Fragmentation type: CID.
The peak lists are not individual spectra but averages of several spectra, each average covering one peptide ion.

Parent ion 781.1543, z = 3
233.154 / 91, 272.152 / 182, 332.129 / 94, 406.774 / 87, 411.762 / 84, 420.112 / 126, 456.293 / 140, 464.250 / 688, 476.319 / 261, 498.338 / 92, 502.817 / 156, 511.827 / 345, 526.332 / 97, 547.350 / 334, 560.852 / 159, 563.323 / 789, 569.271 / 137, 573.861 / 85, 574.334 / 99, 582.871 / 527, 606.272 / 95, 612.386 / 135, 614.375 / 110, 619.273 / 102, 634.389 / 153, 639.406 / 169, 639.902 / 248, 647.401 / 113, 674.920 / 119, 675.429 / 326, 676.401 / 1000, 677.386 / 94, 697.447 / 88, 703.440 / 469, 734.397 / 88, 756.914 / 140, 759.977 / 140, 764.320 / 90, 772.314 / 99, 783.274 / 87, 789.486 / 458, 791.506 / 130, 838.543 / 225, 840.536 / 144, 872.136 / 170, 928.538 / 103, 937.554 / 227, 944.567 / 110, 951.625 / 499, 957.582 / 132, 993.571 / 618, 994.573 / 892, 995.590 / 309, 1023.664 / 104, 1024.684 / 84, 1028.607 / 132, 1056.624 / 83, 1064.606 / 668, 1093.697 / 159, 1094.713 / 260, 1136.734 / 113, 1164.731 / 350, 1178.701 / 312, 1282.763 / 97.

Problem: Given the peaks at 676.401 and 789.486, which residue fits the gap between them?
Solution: A residue mass of 113.084, that of leucine or isoleucine (L/I), matches the observed gap of 113.085.

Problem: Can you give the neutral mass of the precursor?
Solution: By the relation M = (m/z − 1.00728) × 3, M is 2340.441 Da.

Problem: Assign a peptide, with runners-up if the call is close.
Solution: TGLALRLLLAAALAGFLLVFAAR
How sure: very strong, 99%

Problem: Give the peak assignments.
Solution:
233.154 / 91 none, 272.152 / 182 b3, 332.129 / 94 none, 406.774 / 87 none, 411.762 / 84 none, 420.112 / 126 none, 456.293 / 140 none, 464.250 / 688 y4, 476.319 / 261 b9(2+), 498.338 / 92 none, 502.817 / 156 b10-18(2+), 511.827 / 345 b10(2+), 526.332 / 97 none, 547.350 / 334 b11(2+), 560.852 / 159 none, 563.323 / 789 y5, 569.271 / 137 none, 573.861 / 85 b12-18(2+), 574.334 / 99 none, 582.871 / 527 b12(2+), 606.272 / 95 none, 612.386 / 135 b6, 614.375 / 110 none, 619.273 / 102 none, 634.389 / 153 none, 639.406 / 169 b13(2+), 639.902 / 248 b13(2+) M+1, 647.401 / 113 none, 674.920 / 119 b14(2+), 675.429 / 326 none, 676.401 / 1000 y6, 677.386 / 94 none, 697.447 / 88 none, 703.440 / 469 b15(2+), 734.397 / 88 none, 756.914 / 140 none, 759.977 / 140 none, 764.320 / 90 none, 772.314 / 99 none, 783.274 / 87 none, 789.486 / 458 y7, 791.506 / 130 none, 838.543 / 225 b8, 840.536 / 144 none, 872.136 / 170 none, 928.538 / 103 none, 937.554 / 227 none, 944.567 / 110 none, 951.625 / 499 b9, 957.582 / 132 none, 993.571 / 618 y9, 994.573 / 892 none, 995.590 / 309 none, 1023.664 / 104 none, 1024.684 / 84 none, 1028.607 / 132 none, 1056.624 / 83 none, 1064.606 / 668 y10, 1093.697 / 159 b11, 1094.713 / 260 none, 1136.734 / 113 a12, 1164.731 / 350 b12, 1178.701 / 312 none, 1282.763 / 97 none.

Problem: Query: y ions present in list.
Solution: y4, y5, y6, y7, y9 and y10.

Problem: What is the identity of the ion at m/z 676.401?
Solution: The peak at m/z 676.401 belongs to y6, i.e. the last 6 residues (LVFAAR), charge 1+.

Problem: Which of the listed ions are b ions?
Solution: b3, b6, b8, b9, b10, b11, b12, b13, b14 and b15.

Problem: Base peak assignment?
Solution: The peak at m/z 676.401 is y6: the last 6 residues (LVFAAR), charge 1+.